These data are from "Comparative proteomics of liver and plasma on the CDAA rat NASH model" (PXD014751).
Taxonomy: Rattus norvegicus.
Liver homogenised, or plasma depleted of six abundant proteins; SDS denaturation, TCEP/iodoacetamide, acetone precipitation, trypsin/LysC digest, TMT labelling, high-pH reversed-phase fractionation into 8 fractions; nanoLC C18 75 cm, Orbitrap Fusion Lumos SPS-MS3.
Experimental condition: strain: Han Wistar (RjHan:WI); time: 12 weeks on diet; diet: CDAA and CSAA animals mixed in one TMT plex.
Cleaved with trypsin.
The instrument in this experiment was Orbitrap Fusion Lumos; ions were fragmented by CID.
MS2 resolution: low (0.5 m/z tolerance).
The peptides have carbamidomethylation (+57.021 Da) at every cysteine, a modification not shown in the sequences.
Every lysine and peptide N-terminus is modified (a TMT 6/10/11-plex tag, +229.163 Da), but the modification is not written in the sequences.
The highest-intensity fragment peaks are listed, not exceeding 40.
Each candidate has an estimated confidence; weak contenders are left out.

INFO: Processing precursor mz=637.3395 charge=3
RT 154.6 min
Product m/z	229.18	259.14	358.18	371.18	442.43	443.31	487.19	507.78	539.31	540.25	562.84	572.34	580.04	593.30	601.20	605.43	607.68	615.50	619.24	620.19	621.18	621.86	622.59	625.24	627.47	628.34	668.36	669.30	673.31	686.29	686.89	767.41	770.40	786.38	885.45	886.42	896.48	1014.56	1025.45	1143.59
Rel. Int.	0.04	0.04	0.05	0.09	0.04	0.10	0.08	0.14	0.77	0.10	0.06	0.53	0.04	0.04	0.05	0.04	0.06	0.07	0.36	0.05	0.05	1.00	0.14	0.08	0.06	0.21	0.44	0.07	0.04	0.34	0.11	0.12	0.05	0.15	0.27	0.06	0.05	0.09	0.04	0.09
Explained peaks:
- y_3, 371.18
- y_5, 539.31
- y_6, 668.36
- y_7, 767.41
- y_8, 896.48
- y_9, 1025.45
- y_10²⁺, 562.84
- y_11²⁺, 619.24
- b_4, 673.31
- b_5, 786.38
- b_6, 885.45
- b_6²⁺, 443.31
- b_7, 1014.56
- b_7²⁺, 507.78
- b_8, 1143.59
- b_8²⁺, 572.34
- b_9²⁺, 621.86
- b_10²⁺, 686.29
- b_12²⁺, 770.40
- y_5 iso1, 540.25
- y_6 iso1, 669.30
- b_6 iso1, 886.42
Best hit: DNDVLVEEVEPAPVR, probability 99%
Molecular formula: C80[13C]4H137N20[15N]O29; Calculated mass: 1908.9996 Da; Intensity explained: 80%; Bonds covered: 8 of 14; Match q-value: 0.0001; Order not fixed by the main ion series: D1-V4, P11-A12, P13-R15